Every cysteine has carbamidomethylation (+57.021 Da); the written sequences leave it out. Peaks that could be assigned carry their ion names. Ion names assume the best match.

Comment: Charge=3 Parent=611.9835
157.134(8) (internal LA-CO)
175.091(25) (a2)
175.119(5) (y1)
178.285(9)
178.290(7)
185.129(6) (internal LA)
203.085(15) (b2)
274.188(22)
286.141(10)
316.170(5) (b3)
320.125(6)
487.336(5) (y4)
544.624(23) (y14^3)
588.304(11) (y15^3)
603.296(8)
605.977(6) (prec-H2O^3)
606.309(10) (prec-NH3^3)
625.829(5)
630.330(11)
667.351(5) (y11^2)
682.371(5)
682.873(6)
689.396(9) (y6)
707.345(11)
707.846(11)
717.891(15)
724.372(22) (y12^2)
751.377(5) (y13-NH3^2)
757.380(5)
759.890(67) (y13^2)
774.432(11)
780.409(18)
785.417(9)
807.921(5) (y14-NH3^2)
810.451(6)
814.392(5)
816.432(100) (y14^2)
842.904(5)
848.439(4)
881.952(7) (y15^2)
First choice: AMLANMRDELSDALKR
P(correct): 99%
Runners-up: none found
Modified residues: none; Elemental formula: C75H132N24O25S2; Monoisotopic mass: 1832.9237 Da; Precursor error: +2.7 ppm; Bonds covered: 8 of 15; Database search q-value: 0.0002; Residues whose order the peaks leave open: M6-L10, S11-D12, A13-K15

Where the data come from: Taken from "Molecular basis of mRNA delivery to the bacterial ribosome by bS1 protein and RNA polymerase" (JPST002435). The sample comes from Escherichia coli. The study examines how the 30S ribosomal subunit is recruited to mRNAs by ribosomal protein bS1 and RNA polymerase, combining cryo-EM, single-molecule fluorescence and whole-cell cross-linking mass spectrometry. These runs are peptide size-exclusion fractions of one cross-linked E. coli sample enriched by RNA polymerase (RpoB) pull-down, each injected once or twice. The sample: fraction: peptide SEC fraction 9. Cleavage enzyme: trypsin. Mass spectrometer: Orbitrap Fusion Lumos. Fragmentation method: HCD.